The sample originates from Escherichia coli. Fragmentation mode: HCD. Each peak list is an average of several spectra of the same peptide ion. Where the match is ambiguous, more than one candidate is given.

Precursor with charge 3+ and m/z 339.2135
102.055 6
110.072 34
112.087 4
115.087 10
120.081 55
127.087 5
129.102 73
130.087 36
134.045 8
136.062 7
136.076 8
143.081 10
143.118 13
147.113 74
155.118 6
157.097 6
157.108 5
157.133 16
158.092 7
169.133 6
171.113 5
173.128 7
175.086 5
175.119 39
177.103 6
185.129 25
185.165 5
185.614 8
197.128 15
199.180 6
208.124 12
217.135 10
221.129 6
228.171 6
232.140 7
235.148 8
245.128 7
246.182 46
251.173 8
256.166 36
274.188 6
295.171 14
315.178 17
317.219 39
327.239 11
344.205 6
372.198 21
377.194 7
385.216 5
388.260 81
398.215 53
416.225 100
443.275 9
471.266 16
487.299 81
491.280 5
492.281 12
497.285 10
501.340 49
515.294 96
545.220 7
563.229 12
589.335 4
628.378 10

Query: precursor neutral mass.
Multiplying (m/z − 1.00728) by 3 gives a neutral mass of 1014.619 Da.

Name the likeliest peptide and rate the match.
RTGTVLAAVK
ID confidence: very high, 99%

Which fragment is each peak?
y1 147.113; y2 246.182; y3 317.219; y5 501.340; y5²⁺ 251.173; b3 315.178; b3²⁺ 158.092; b4 416.225; b5 515.294; b6 628.378; y1-H2O 129.102; y1-NH3 130.087; y2-H2O 228.171; b4-H2O 398.215; b5-H2O 497.285; a5 487.299; int AA-CO 115.087; int AA 143.081; int AV-CO 143.118; int LA-CO 157.133; int AV 171.113; int LA 185.129; int LAA 256.166; immonium R-NH3 112.087

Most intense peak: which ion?
The peak at m/z 416.225 is the ion b4, which here means the first 4 residues (RTGT), charge 1+.

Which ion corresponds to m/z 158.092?
The ion b3²⁺ gives the peak at m/z 158.092; it corresponds to the first 3 residues (RTG), charge 2+.

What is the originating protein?
tRNA-modifying protein YgfZ (ygfZ, P0ADE8), residues 275 to 284.

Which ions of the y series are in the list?
y1, y2, y3 and y5.